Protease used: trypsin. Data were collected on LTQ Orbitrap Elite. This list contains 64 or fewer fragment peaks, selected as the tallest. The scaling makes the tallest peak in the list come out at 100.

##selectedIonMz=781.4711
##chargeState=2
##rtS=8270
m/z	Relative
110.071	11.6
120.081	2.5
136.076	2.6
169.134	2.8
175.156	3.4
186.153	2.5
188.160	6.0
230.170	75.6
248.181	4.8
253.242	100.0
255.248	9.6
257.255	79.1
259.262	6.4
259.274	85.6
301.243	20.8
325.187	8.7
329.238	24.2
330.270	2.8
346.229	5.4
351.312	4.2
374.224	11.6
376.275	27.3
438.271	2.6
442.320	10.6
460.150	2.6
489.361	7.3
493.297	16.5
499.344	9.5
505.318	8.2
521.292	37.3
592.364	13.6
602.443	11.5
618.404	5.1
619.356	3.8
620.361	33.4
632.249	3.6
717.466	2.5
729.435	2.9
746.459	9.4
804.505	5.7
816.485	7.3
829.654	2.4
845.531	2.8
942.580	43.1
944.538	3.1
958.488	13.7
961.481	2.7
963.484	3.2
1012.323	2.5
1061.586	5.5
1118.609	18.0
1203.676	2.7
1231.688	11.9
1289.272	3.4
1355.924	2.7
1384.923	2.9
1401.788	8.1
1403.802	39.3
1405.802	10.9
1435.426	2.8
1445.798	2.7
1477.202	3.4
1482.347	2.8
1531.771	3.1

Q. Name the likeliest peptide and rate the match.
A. [+229.1629]-GSFVPVQLEK[+229.1629]
Probability: 99%
Other candidates: nothing close

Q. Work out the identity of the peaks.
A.
Imm-F: 120.08
whole tag: 230.17
internal-PVQ: 325.19
a(2): 346.23
b(2): 374.22
y(1): 376.28
internal-PVQL: 438.27
a(3): 493.30
y(2): 505.32
b(3): 521.29
a(4): 592.36
y(3): 618.40
b(4): 620.36
y(4)-NH3: 729.44
y(4): 746.46
b(6): 816.49
y(5): 845.53
y(6): 942.58
b(7): 944.54